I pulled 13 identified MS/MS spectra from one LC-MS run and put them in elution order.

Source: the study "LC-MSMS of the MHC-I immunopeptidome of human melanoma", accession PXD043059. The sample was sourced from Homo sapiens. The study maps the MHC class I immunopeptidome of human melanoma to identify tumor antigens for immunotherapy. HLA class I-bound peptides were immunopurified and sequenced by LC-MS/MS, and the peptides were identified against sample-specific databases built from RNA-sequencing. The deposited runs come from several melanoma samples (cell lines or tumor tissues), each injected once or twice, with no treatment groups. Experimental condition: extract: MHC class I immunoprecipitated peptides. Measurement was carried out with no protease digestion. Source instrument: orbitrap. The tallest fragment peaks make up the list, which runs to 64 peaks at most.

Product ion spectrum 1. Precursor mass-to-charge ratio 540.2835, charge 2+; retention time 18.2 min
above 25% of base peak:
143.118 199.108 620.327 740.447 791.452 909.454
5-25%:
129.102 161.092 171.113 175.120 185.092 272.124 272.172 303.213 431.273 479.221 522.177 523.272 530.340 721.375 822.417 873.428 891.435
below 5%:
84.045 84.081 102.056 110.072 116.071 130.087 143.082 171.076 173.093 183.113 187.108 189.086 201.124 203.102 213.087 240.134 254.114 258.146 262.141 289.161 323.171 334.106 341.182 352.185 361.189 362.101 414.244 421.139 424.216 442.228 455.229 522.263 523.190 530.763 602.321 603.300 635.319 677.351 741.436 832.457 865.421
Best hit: AVSTTPPHNR (very strong, 99%)
Modified residues: none | Intensity explained: 57% | Bonds covered: 7 of 9
What each peak is: 620.33 is y5, 199.11 is internal TP, 909.45 is y8, 143.12 is a2, 171.11 is b2, 721.38 is y6, 523.27 is y4, 822.42 is y7, 175.12 is y1, 891.44 is y8-H2O, 161.09 is internal ST-CO, 185.09 is internal TT-H2O, 189.09 is internal ST, 442.23 is b5-H2O, 171.08 is internal ST-H2O, 603.30 is y5-NH3, 258.15 is b3, 341.18 is b4-H2O, 455.23 is y8^2, 240.13 is b3-H2O, 203.10 is internal TT, 352.19 is y6-H2O^2, 110.07 is imm H, 361.19 is y6^2, 187.11 is internal VS, 289.16 is y2

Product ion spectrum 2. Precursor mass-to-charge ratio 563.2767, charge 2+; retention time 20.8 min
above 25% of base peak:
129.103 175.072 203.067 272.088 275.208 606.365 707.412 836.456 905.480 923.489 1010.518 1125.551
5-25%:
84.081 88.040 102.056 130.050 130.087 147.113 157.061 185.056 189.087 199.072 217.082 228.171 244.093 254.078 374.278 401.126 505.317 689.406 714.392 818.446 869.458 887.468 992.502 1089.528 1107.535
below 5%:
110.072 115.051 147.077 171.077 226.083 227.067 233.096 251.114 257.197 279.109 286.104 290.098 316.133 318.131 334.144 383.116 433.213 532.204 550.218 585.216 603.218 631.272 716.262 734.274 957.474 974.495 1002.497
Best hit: DSSETTMVKK (very strong, 99%)
Modified residues: none | Intensity explained: 83% | Bonds covered: 9 of 9
What each peak is: 923.49 is y8, 707.41 is y6, 1125.55 is p, 175.07 is a2, 836.46 is y7, 905.48 is y8-H2O, 1010.52 is y9, 275.21 is y2, 203.07 is b2, 129.10 is y1-H2O, 606.37 is y5, 272.09 is b3-H2O, 147.11 is y1, 818.45 is y7-H2O, 217.08 is internal SE, 992.50 is y9-H2O, 185.06 is b2-H2O, 374.28 is y3, 84.08 is imm K-NH3, 130.09 is y1-NH3, 189.09 is internal SE-CO, 505.32 is y4, 88.04 is a1, 228.17 is internal VK, 199.07 is internal SE-H2O, 102.06 is imm E, 689.41 is y6-H2O, 257.20 is y2-H2O, 334.14 is internal TTM, 433.21 is internal TTMV, 316.13 is internal TTM-H2O, 734.27 is b7-H2O, 290.10 is b3, 318.13 is internal SET, 233.10 is internal TM

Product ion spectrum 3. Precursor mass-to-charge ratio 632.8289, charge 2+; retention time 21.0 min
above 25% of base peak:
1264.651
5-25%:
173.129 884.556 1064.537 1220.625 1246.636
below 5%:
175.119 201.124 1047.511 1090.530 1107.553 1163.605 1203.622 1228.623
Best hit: TVSSTTEVRER (strong, 90%)
Modified residues: none | Intensity explained: 81% | Bonds covered: 3 of 10
What each peak is: 1264.65 is p, 1064.54 is y9, 173.13 is a2, 1047.51 is y9-NH3, 175.12 is y1, 201.12 is b2, 1090.53 is b10, 1163.61 is y10

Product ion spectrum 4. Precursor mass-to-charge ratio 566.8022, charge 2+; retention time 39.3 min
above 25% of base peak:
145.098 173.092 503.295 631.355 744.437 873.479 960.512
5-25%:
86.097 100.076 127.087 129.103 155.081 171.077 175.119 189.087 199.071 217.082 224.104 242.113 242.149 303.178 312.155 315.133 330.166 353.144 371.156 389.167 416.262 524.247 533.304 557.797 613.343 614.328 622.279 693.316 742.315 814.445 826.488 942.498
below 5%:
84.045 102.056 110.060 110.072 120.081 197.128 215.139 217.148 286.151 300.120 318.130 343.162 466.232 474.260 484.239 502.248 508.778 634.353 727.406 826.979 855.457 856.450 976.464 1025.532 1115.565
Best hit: ATSELQSIQR (very strong, 99%)
Modified residues: none | Intensity explained: 83% | Bonds covered: 8 of 9
What each peak is: 960.51 is y8, 631.36 is y5, 744.44 is y6, 503.30 is y4, 873.48 is y7, 145.10 is a2, 173.09 is b2, 86.10 is imm L/I, 217.08 is internal SE, 175.12 is y1, 242.11 is b3-H2O, 303.18 is y2, 614.33 is y5-NH3, 942.50 is y8-H2O, 371.16 is b4-H2O, 189.09 is internal TS, 416.26 is y3, 155.08 is b2-H2O, 389.17 is b4, 312.16 is internal SEL-H2O, 330.17 is internal SEL, 171.08 is internal TS-H2O, 613.34 is y5-H2O, 199.07 is internal SE-H2O, 242.15 is internal LQ, 557.80 is p-H2O^2, 484.24 is b5-H2O, 286.15 is y2-NH3, 300.12 is internal TSE-H2O, 727.41 is y6-NH3, 102.06 is imm E, 502.25 is b5, 474.26 is a5, 318.13 is internal TSE, 856.45 is y7-NH3, 84.05 is imm E-H2O

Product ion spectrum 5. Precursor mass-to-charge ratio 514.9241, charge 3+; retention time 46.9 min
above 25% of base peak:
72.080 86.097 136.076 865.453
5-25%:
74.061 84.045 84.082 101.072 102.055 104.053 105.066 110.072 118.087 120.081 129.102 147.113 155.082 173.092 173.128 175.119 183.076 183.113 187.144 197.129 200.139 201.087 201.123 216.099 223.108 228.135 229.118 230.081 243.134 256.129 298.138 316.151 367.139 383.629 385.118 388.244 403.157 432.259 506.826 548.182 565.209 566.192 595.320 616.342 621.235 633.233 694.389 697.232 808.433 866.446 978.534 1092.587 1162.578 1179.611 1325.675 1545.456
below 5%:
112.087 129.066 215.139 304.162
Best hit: EAYSNLGNVYKER (very strong, 99%)
Modified residues: none | Intensity explained: 53% | Bonds covered: 11 of 12
What each peak is: 136.08 is imm Y, 86.10 is imm L/I, 72.08 is imm V, 865.45 is y7, 1179.61 is y10, 978.53 is y8, 173.09 is a2, 84.05 is imm E-H2O, 595.32 is y4, 175.12 is y1, 228.14 is internal NL, 1092.59 is y9, 84.08 is imm K-NH3, 808.43 is y6, 102.06 is a1, 694.39 is y5, 200.14 is internal NL-CO, 1162.58 is y10-NH3, 183.08 is b2-H2O, 432.26 is y3, 201.09 is b2, 304.16 is y2, 112.09 is imm R-NH3

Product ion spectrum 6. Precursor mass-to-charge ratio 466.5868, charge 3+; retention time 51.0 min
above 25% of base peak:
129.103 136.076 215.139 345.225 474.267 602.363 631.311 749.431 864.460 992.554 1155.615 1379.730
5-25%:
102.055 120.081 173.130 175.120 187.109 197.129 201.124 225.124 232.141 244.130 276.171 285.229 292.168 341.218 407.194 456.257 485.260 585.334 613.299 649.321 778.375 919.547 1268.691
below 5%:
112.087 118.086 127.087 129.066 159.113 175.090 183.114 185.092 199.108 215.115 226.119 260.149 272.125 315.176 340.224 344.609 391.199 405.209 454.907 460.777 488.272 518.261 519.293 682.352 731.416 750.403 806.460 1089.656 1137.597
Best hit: ELYKDFKELGR (very strong, 99%)
Modified residues: none | Intensity explained: 69% | Bonds covered: 10 of 10
What each peak is: 474.27 is y4, 749.43 is y6, 1155.62 is y9, 631.31 is b5-H2O, 602.36 is y5, 136.08 is imm Y, 345.23 is y3, 992.55 is y8, 215.14 is a2, 864.46 is y7, 120.08 is imm F, 232.14 is y2, 175.12 is y1, 456.26 is y4-H2O, 292.17 is internal YK, 102.06 is a1, 649.32 is b5, 407.19 is internal YKD, 778.38 is b6-H2O, 1268.69 is y10, 225.12 is b2-H2O, 585.33 is y5-NH3, 276.17 is internal FK, 244.13 is internal KD, 519.29 is internal KDFK, 488.27 is y8-NH3^2, 215.12 is y2-NH3, 1137.60 is y9-H2O, 731.42 is y6-H2O, 112.09 is imm R-NH3, 391.20 is internal KDF, 518.26 is b8-H2O^2

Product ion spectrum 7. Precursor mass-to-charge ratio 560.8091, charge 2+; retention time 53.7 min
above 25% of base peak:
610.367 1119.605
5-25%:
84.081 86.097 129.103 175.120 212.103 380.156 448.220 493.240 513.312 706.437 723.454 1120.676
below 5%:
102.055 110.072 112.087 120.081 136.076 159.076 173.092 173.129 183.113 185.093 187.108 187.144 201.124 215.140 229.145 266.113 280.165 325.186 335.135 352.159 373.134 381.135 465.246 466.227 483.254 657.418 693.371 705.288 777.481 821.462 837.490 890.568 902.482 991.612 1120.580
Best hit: EGPNIPPIQR (very strong, 99%)
Modified residues: none | Intensity explained: 57% | Bonds covered: 5 of 9
What each peak is: 610.37 is y5, 86.10 is imm L/I, 380.16 is b4-H2O, 706.44 is y6-NH3, 212.10 is internal PN, 175.12 is y1, 493.24 is b5-H2O, 513.31 is y4, 723.45 is y6, 837.49 is y7, 325.19 is internal PNI, 266.11 is b3-H2O, 112.09 is imm R-NH3, 159.08 is a2, 102.06 is a1, 381.14 is b4-NH3

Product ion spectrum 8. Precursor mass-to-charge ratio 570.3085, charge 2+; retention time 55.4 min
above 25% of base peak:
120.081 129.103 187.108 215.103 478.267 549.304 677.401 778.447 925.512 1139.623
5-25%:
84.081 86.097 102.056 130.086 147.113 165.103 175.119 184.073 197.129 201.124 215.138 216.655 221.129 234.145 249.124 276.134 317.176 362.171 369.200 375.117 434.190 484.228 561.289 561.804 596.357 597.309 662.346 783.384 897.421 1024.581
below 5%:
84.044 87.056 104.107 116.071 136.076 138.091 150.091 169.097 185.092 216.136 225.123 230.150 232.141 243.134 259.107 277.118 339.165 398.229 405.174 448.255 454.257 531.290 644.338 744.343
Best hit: DVFTKAPFSK (very strong, 99%)
Modified residues: none | Intensity explained: 60% | Bonds covered: 8 of 9
What each peak is: 925.51 is y8, 187.11 is a2, 120.08 is imm F, 778.45 is y7, 478.27 is y4, 549.30 is y5, 677.40 is y6, 215.10 is b2, 129.10 is y1-H2O, 234.15 is y2, 147.11 is y1, 84.08 is imm K-NH3, 1024.58 is y9, 221.13 is internal FT-CO, 249.12 is internal FT, 130.09 is y1-NH3, 662.35 is b6, 362.17 is b3, 448.26 is internal FTKA, 454.26 is y8-H2O^2, 230.15 is internal TK, 169.10 is internal AP, 531.29 is y5-H2O, 644.34 is b6-H2O, 216.14 is y2-H2O

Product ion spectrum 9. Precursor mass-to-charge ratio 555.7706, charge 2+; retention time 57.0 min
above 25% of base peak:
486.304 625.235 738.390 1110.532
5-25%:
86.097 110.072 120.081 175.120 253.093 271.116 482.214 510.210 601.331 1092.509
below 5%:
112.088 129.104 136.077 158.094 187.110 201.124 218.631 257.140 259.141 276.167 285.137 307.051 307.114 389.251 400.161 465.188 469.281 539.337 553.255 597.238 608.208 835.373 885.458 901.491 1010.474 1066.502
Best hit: [Gln->pyro-Glu]-QNFHDPLTR (very strong, 99%)
Modified residues: cyclisation to pyroglutamate on the N-terminus | Intensity explained: 91% | Bonds covered: 7 of 8
What each peak is: 1110.53 is p, 486.30 is y4, 625.24 is b5, 738.39 is y6, 601.33 is y5, 110.07 is imm H, 482.21 is a4, 120.08 is imm F, 510.21 is b4, 175.12 is y1, 253.09 is internal HD, 86.10 is imm L/I, 885.46 is y7, 276.17 is y2, 835.37 is b7, 608.21 is b5-NH3, 285.14 is internal FH, 469.28 is y4-NH3, 400.16 is internal FHD, 259.14 is y2-NH3, 158.09 is y1-NH3, 597.24 is a5, 389.25 is y3, 112.09 is imm R-NH3, 257.14 is internal FH-CO

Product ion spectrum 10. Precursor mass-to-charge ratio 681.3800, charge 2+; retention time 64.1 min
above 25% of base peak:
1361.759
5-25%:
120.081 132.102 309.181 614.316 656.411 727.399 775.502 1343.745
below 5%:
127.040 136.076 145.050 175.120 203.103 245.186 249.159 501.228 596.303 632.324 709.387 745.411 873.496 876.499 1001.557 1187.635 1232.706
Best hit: ETLQDFRVVVR (strong, 90%)
Modified residues: none | Intensity explained: 61% | Bonds covered: 3 of 10
What each peak is: 1361.76 is p, 775.50 is y6, 120.08 is imm F, 175.12 is y1, 1232.71 is y10, 873.50 is y7-NH3, 1001.56 is y8-NH3, 1187.64 is b10, 203.10 is a2

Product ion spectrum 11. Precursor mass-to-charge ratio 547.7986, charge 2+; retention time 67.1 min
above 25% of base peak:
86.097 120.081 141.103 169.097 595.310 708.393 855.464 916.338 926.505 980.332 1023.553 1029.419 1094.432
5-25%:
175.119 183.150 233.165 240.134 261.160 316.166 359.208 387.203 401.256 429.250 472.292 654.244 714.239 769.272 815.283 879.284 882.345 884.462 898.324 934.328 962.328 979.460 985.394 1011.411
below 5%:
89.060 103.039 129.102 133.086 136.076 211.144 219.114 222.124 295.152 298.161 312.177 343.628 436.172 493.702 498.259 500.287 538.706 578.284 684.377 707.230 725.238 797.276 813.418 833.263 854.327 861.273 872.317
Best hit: APAFLPWHR (very strong, 99%)
Modified residues: none | Intensity explained: 59% | Bonds covered: 8 of 8
What each peak is: 595.31 is y4, 926.51 is y7, 120.08 is imm F, 855.46 is y6, 169.10 is b2, 708.39 is y5, 86.10 is imm L/I, 141.10 is a2, 1023.55 is y8, 316.17 is internal PAF, 233.17 is internal FL-CO, 175.12 is y1, 240.13 is b3, 359.21 is a4, 387.20 is b4, 429.25 is internal PAFL, 183.15 is internal LP-CO, 472.29 is a5, 261.16 is internal FL, 298.16 is y4^2, 578.28 is y4-NH3, 219.11 is internal AF, 500.29 is b5, 312.18 is y2, 222.12 is b3-H2O, 498.26 is y3, 295.15 is y2-NH3, 211.14 is internal LP

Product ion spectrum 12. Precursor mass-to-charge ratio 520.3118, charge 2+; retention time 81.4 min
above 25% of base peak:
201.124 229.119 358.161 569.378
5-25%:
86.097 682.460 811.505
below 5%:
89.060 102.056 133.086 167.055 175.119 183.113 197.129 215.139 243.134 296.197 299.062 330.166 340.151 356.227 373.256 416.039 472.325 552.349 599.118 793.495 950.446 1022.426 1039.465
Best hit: DLEIPVVVR (very strong, 99%)
Modified residues: none | Intensity explained: 91% | Bonds covered: 6 of 8
What each peak is: 569.38 is y5, 201.12 is a2, 229.12 is b2, 358.16 is b3, 811.51 is y7, 682.46 is y6, 86.10 is imm L/I, 175.12 is y1, 197.13 is internal PV, 215.14 is internal LE-CO, 552.35 is y5-NH3, 296.20 is internal PVV, 102.06 is imm E, 373.26 is y3, 472.33 is y4, 243.13 is internal LE, 330.17 is a3, 793.50 is y7-H2O, 340.15 is b3-H2O, 356.23 is y3-NH3

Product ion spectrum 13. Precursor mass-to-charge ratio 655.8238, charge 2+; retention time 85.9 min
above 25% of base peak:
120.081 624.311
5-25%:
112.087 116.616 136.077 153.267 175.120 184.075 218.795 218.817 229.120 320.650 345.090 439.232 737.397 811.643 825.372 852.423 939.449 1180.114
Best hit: [Gln->pyro-Glu]-QIFSDLNATYR (very strong, 99%)
Modified residues: cyclisation to pyroglutamate on the N-terminus | Intensity explained: 69% | Bonds covered: 6 of 10
What each peak is: 120.08 is imm F, 624.31 is y5, 737.40 is y6, 852.42 is y7, 939.45 is y8, 439.23 is y3, 175.12 is y1, 112.09 is imm R-NH3, 136.08 is imm Y, 229.12 is internal DL